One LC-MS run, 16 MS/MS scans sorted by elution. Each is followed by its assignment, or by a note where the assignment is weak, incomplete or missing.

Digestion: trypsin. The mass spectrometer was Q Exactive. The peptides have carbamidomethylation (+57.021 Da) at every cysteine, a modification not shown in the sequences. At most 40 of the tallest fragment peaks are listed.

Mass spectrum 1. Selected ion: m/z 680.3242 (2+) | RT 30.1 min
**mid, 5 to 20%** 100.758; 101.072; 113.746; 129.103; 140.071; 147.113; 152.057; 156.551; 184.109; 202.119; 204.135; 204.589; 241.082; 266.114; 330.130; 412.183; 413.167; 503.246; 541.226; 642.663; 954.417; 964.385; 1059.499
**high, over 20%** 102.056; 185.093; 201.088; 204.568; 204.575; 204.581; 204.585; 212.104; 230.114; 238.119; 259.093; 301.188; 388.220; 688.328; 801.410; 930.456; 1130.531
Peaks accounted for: {"y1": 147.113, "y2": 204.135, "y3": 301.188, "y4": 388.220, "y5": 503.246, "y7": 688.328, "y8": 801.410, "y9": 930.456, "y10": 1059.499, "y11": 1130.531, "b2": 230.114, "y1-H2O": 129.103, "b2-H2O": 212.104, "b4-H2O": 412.183, "b4-NH3": 413.167, "b5-H2O": 541.226, "b9-H2O": 954.417, "a1": 101.072, "a2": 202.119, "int. SP": 185.093, "int. AE": 201.088, "int. EE-H2O": 241.082, "int. EE": 259.093, "int. AEE": 330.130, "imm(E)": 102.056}
Potential peptides: {"QTAEEIGQDSPGK": 0.99}
Precursor error: +1.8 ppm | Stretches of unproven order: Q1-T2, G7-Q8

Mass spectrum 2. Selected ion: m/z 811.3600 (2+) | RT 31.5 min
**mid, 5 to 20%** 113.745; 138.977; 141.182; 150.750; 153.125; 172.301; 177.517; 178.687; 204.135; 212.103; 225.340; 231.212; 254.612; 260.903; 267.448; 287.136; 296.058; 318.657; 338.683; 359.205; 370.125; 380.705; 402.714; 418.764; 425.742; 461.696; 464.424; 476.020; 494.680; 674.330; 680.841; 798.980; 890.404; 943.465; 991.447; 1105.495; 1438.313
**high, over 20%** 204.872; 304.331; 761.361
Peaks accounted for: {"y3": 359.205, "y6": 674.330, "y7": 761.361, "y8": 890.404, "y9": 991.447, "y10": 1105.495, "b3-H2O": 212.103}
Potential peptides: {"AGTTGENTESPSMSPR": 0.90}
Precursor error: +0.3 ppm | Stretches of unproven order: A1-E6, P11-M13, S14-R16

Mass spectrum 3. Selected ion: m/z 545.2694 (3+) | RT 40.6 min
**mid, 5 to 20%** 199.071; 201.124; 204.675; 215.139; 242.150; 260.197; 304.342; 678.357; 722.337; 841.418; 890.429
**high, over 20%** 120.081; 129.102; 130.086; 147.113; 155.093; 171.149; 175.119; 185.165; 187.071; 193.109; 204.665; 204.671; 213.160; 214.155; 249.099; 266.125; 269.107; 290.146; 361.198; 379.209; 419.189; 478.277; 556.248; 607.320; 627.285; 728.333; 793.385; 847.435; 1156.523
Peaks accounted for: {"y1": 175.119, "y2": 290.146, "y3": 419.189, "y4": 556.248, "y5": 627.285, "y6": 728.333, "y7": 841.418, "y10": 1156.523, "b2": 266.125, "b3": 379.209, "b4": 478.277, "b5": 607.320, "b6": 678.357, "b7": 793.385, "b2-NH3": 249.099, "b3-H2O": 361.198, "int. LV-CO": 185.165, "int. AD": 187.071, "int. LV": 213.160, "int. QL-CO": 214.155, "int. IT": 215.139, "int. QL": 242.150}
Potential peptides: {"HQLVEADITAHEDR": 0.99}
Precursor error: +0.5 ppm | Stretches of unproven order: H1-Q2

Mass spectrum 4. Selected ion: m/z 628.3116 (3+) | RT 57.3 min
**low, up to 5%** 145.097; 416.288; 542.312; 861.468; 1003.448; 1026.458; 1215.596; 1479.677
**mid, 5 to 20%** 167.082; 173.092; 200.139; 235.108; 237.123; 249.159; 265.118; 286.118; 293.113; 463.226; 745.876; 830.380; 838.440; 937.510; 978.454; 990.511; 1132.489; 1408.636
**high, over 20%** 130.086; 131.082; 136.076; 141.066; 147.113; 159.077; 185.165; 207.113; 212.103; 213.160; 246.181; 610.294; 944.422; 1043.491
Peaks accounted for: {"y1": 147.113, "y2": 246.181, "y4": 416.288, "y10^2": 542.312, "y13^2": 745.876, "b2": 159.077, "y1-NH3": 130.086, "b2-H2O": 141.066, "b3-H2O": 212.103, "a2": 131.082, "int. TA-CO": 145.097, "int. TA": 173.092, "int. IV-CO": 185.165, "int. AY-CO": 207.113, "int. IV": 213.160, "int. AY": 235.108, "int. YE-CO": 265.118, "int. YE": 293.113, "imm(Y)": 136.076}
Potential peptides: {"GTAYEYDGPRVEEGIVK": 0.90}
Precursor error: +1.1 ppm | Stretches of unproven order: G1-T2, A3-Y4, E5-D7, G8-E13, G14-I15

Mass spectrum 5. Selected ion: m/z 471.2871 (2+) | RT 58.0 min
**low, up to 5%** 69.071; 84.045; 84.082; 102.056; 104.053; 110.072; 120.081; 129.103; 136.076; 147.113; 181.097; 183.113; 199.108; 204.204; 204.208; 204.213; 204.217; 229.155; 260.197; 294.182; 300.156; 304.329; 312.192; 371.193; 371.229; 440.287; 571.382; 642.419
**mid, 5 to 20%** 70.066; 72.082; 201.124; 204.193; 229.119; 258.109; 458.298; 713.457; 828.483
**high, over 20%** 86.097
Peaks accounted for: {"y1": 147.113, "y2": 260.197, "y4": 458.298, "y5": 571.382, "y6": 642.419, "y7": 713.457, "y8": 828.483, "b2": 229.119, "b3": 300.156, "b4": 371.193, "y1-H2O": 129.103, "y4-H2O": 440.287, "a2": 201.124, "int. PT-H2O": 181.097, "int. PT": 199.108, "int. DAA": 258.109, "int. LPT-H2O": 294.182, "int. LPT": 312.192, "imm(P)": 70.066, "imm(K-NH3)": 84.082, "imm(L/I)": 86.097}
Potential peptides: {"IDAALPTIK": 0.99}
Precursor error: +0.3 ppm | Stretches of unproven order: P6-T7

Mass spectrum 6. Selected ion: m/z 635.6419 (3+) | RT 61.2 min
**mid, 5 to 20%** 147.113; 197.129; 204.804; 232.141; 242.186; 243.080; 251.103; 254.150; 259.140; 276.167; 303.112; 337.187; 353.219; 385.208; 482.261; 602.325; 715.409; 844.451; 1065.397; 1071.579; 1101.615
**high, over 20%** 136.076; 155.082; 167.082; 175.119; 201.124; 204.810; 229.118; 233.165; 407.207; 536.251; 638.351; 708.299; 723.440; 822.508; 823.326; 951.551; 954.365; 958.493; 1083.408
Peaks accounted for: {"y1": 175.119, "y2": 276.167, "y3": 407.207, "y4": 536.251, "y6": 708.299, "y7": 823.326, "y8": 954.365, "y9": 1083.408, "b2": 242.186, "b7": 723.440, "b8": 822.508, "b9": 951.551, "y2-NH3": 259.140, "y9-H2O": 1065.397, "b7-H2O^2": 353.219, "int. GP": 155.082, "int. PV": 197.129, "int. VE-CO": 201.124, "int. VE": 229.118, "int. GPV": 254.150}
Potential peptides: {"IKVEGPVVEMDGDEMTR": 0.99}
Precursor error: +1.0 ppm | Stretches of unproven order: I1-K2, V3-V7, G12-D13

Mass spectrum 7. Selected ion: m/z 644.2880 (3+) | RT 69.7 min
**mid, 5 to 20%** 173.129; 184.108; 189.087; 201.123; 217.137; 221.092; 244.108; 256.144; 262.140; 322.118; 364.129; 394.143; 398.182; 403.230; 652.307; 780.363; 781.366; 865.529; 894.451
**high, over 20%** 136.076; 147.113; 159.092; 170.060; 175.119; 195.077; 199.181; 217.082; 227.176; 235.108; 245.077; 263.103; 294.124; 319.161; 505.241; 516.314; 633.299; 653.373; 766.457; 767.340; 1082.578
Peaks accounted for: {"y1": 147.113, "y2": 262.140, "y3": 319.161, "y4": 505.241, "y6": 633.299, "y13^2": 767.340, "b3": 398.182, "b2-NH3": 195.077, "a2": 184.108, "imm(W)": 159.092}
Potential peptides: {"NPWGNEREWEGAWGDK": 0.90}
Precursor error: +1.4 ppm | Stretches of unproven order: N1-W3, G4-E10, G11-A12
Probably co-isolated: LLSEYGANGCVIHLVER (3+), giving y1 175.119, b2 227.176, y3 403.230, y4 516.314, y5 653.373, y6 766.457, y7 865.529, y9 1082.578

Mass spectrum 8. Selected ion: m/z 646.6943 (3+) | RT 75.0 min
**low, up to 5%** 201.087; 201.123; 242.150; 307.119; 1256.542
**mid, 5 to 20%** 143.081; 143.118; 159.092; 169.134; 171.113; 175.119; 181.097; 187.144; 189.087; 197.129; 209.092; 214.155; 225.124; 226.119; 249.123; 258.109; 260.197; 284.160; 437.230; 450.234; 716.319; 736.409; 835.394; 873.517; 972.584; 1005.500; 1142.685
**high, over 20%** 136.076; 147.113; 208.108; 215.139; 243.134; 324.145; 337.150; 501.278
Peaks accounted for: {"y1": 147.113, "y2": 260.197, "y7": 873.517, "y8": 972.584, "y10": 1142.685, "y13^2": 736.409, "b2": 226.119, "b2-H2O": 208.108, "b2-NH3": 209.092, "b3-NH3": 337.150, "b4-NH3": 450.234, "b8-H2O": 835.394, "int. GL-CO": 143.118, "int. GL": 171.113, "int. TL-CO": 187.144, "int. TL-H2O": 197.129, "int. EA": 201.087, "int. QL-CO": 214.155, "int. TL": 215.139, "int. LE-H2O": 225.124, "int. QL": 242.150, "int. LE": 243.134, "int. AEG": 258.109}
Potential peptides: {"QPQLEAEGLVNLRETLK": 0.90}
Precursor error: +1.5 ppm | Stretches of unproven order: Q1-P2, Q3-L4, E5-E7, G8-L9, N11-T15

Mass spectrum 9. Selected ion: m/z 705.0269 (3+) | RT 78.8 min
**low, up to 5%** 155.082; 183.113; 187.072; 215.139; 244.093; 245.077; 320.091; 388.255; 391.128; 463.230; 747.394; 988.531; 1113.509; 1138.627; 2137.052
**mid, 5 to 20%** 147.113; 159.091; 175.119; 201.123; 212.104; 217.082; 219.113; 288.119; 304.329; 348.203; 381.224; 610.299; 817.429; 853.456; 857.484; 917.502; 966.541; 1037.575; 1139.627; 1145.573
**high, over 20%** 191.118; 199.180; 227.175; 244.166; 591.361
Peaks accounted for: {"y1": 147.113, "y2": 244.166, "y3": 381.224, "y3^2": 191.118, "y5": 591.361, "y7": 853.456, "y8": 966.541, "y9": 1037.575, "y10": 1138.627, "b2": 227.175, "a2": 199.180, "int. DA": 187.072, "int. IT": 215.139, "int. TD": 217.082, "int. TDA": 288.119, "int. GM[Oxidation]D": 320.091, "int. PIH": 348.203, "int. AGM[Oxidation]D": 391.128, "int. DPIH": 463.230}
Potential peptides: {"LITDAAGM[Oxidation]DATALFDPIHPK": 0.90}
Precursor error: +1.3 ppm | Source protein: L-lactate dehydrogenase (cytochrome) (CYB2, A0A813CHB6) | Location: 148-167 | Stretches of unproven order: T3-A10, F14-D15, P16-I17

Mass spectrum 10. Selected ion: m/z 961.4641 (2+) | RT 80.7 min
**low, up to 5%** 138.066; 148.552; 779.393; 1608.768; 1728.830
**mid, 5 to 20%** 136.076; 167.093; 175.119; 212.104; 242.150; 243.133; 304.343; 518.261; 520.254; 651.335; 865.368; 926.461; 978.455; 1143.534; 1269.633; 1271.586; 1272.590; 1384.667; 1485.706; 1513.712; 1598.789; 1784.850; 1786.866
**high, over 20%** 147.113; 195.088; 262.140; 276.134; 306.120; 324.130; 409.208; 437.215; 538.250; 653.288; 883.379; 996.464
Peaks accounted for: {"y1": 147.113, "y2": 262.140, "y3": 409.208, "y4": 538.250, "y5": 651.335, "y6": 779.393, "y7": 926.461, "y10": 1269.633, "y12": 1485.706, "y13": 1598.789, "y15": 1784.850, "b2": 195.088, "b3": 324.130, "b4": 437.215, "b6": 653.288, "b8": 883.379, "b9": 996.464, "b10": 1143.534, "b11": 1271.586, "b12": 1384.667, "b13": 1513.712, "b3-H2O": 306.120, "b5-H2O": 520.254, "b8-H2O": 865.368, "b9-H2O": 978.455, "a2": 167.093, "int. QL": 242.150, "int. EL": 243.133, "int. FQ": 276.134, "int. EIFQ": 518.261, "b11+i": 1272.590}
Potential peptides: {"HGELTDTEIFQLEFDK": 0.99}
Precursor error: +1.6 ppm | Stretches of unproven order: T5-D6, T7-E8

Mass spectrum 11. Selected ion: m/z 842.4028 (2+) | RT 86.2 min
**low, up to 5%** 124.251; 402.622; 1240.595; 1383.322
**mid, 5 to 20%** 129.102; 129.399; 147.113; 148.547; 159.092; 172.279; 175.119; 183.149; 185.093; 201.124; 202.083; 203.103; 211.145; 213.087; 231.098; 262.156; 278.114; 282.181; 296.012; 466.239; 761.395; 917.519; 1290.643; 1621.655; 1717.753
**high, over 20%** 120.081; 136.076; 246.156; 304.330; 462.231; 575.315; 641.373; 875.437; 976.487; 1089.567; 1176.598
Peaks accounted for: {"y1": 175.119, "y2": 246.156, "y4": 462.231, "y5": 575.315, "y6": 761.395, "y7": 875.437, "y8": 976.487, "y9": 1089.567, "y10": 1176.598, "y11": 1290.643, "b2": 231.098, "b2-H2O": 213.087, "a2": 203.103, "int. SL": 201.124, "int. NS": 202.083, "int. YN": 278.114, "imm(Y)": 136.076, "imm(W)": 159.092}
Potential peptides: {"ETYNSLTNWLTDAR": 0.99}
Precursor error: +0.6 ppm | Stretches of unproven order: E1-T2, T11-D12

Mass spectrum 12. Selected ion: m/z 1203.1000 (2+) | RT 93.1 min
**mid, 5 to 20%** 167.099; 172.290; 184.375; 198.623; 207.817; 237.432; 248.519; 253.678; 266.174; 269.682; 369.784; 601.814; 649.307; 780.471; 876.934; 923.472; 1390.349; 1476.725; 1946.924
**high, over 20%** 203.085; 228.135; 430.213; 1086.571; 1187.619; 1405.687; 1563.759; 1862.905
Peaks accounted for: {"y5": 649.307, "y9": 1086.571, "y10": 1187.619, "y12": 1405.687, "y13": 1476.725, "y14": 1563.759, "y17": 1862.905, "b2": 203.085, "b4": 430.213, "int. VQ": 228.135}
Potential peptides: {"AMVQIGELSASMTPLNINQMTR": 0.90}
Precursor error: -2.4 ppm | Stretches of unproven order: A1-M2, V3-Q4, G6-L8, S11-M12, P14-I17, N18-R22

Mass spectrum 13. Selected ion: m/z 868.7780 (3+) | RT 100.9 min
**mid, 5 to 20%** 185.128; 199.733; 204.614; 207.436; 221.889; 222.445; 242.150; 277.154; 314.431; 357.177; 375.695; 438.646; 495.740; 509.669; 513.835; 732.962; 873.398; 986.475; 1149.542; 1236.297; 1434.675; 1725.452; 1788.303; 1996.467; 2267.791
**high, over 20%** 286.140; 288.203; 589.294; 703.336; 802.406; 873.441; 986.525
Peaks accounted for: {"y2": 288.203, "y5": 589.294, "y6": 703.336, "y7": 802.406, "y8": 873.441, "y9": 986.525, "b3": 242.150, "b9": 873.398, "b10": 986.475, "b11": 1149.542, "b14": 1434.675, "int. LA": 185.128, "int. LY": 277.154, "int. IGD": 286.140, "int. IGDA": 357.177}
Potential peptides: {"GLAADQTESLYIGDAILAVNGEDLR": 0.90}
Precursor error: +1.6 ppm | Stretches of unproven order: G1-A3, A4-S9, I12-D14, A15-I16, G21-D23, L24-R25

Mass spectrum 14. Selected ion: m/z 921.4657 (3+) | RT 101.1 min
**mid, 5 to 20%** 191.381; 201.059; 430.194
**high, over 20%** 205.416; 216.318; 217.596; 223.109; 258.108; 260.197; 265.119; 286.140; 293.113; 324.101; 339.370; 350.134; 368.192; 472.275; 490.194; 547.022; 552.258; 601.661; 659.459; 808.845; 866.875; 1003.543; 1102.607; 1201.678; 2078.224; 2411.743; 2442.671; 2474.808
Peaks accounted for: {"y2": 260.197, "y4": 472.275, "y10": 1003.543, "y11": 1102.607, "y12": 1201.678, "b3": 258.108, "b5-H2O": 490.194, "int. TY": 265.119, "int. AVD": 286.140, "int. EY": 293.113, "int. GEY": 350.134}
Potential peptides: {"AGEYSVAVDTYLEYVVGSATSKPDIK": 0.60}

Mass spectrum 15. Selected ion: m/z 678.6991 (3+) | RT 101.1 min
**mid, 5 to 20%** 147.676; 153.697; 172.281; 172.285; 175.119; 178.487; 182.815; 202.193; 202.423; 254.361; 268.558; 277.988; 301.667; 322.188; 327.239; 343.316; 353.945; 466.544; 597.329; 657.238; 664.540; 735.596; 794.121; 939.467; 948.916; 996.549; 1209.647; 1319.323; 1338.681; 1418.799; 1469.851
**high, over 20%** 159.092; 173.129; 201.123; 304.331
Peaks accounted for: {"y1": 175.119, "y2": 322.188, "y7": 939.467, "b2": 201.123, "b9": 996.549, "a2": 173.129}
Potential peptides: {"SLVIFHEGLVNELNFFR": 0.90}
Precursor error: +1.0 ppm | Stretches of unproven order: S1-L2, V3-L9, N11-F15

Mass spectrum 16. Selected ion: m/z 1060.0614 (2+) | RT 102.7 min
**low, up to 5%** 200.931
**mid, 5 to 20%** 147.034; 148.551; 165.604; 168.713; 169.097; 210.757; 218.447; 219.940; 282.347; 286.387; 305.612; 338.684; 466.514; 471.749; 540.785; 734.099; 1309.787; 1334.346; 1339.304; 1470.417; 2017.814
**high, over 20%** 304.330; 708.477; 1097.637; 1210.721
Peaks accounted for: {"y6": 708.477, "y9": 1097.637, "y10": 1210.721, "y11": 1309.787}
Potential peptides: {"YGITDEMVLPYEPIPIIR": 0.60}